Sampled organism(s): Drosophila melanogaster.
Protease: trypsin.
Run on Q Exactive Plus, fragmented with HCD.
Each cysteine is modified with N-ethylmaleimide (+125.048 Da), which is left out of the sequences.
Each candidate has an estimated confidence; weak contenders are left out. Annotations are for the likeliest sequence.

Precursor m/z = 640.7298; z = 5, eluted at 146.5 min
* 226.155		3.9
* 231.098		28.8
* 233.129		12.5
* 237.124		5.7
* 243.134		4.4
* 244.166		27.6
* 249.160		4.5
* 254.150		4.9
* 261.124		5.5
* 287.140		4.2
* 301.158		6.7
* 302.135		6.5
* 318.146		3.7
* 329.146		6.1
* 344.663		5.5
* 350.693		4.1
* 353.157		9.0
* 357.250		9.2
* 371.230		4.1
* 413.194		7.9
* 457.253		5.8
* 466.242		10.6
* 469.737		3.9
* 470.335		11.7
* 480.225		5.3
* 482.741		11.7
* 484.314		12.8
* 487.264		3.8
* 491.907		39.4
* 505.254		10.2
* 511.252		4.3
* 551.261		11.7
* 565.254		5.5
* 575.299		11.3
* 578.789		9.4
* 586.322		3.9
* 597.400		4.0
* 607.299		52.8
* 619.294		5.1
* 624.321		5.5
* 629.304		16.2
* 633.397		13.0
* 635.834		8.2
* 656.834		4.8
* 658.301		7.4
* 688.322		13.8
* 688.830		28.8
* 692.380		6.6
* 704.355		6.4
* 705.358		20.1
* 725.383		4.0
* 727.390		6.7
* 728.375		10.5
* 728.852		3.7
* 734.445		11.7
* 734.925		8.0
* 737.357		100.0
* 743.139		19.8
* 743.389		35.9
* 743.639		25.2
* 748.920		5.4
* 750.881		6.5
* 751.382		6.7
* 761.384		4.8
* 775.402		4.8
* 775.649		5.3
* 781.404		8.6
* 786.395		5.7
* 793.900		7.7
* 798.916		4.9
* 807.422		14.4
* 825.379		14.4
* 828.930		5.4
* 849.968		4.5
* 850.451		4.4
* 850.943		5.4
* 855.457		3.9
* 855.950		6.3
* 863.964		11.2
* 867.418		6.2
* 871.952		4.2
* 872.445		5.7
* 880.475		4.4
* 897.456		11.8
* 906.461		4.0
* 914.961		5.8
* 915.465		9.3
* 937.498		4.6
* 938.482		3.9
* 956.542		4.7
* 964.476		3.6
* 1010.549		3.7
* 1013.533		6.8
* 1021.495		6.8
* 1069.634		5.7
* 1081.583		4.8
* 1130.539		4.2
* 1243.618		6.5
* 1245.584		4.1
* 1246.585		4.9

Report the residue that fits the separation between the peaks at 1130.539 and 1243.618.
The peaks are 113.079 apart, matching leucine or isoleucine (L/I) with residue mass 113.084.

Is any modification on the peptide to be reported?
Yes, list oxidation on M26.

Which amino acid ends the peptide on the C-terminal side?
Arginine, R.

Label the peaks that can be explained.
480.225: y4
551.261: y5
688.322: y6
344.663: y6²⁺
825.379: y7
413.194: y7²⁺
469.737: y8²⁺
505.254: y9²⁺
578.789: y10²⁺
607.299: y11²⁺
688.830: y12²⁺
737.357: y13²⁺
491.907: y13³⁺
793.900: y14²⁺
914.961: y16²⁺
231.098: b2
302.135: b3
658.301: b6
786.395: b7
1130.539: b10
1243.618: b11
750.881: b13²⁺
807.422: b14²⁺
863.964: b15²⁺
487.264: y5-CH4SO
624.321: y6-CH4SO
761.384: y7-CH4SO
575.299: y11-CH4SO²⁺
656.834: y12-CH4SO²⁺
705.358: y13-CH4SO²⁺
798.916: b14-NH3²⁺
855.457: b15-NH3²⁺
1013.533: b18-H2O²⁺
233.129: PY-CO internal
243.134: EL internal
261.124: PY internal
318.146: PYG internal
329.146: AEQ internal
371.230: ELK internal
484.314: LKEL internal
751.382: b13²⁺ iso1
915.465: y16²⁺ iso1

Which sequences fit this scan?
{"TEAEQVKNTELKELLPYGFAIHHAGM(ox)TR": "99%"}
Another precursor seems to contribute: TNHIYVSSDDIKETGYTYILPK (4+), giving y2 244.166, b3 353.157, y3 357.250, b4 466.242, y4 470.335, b5 629.304, y5 633.397, b6 728.375, y6 734.445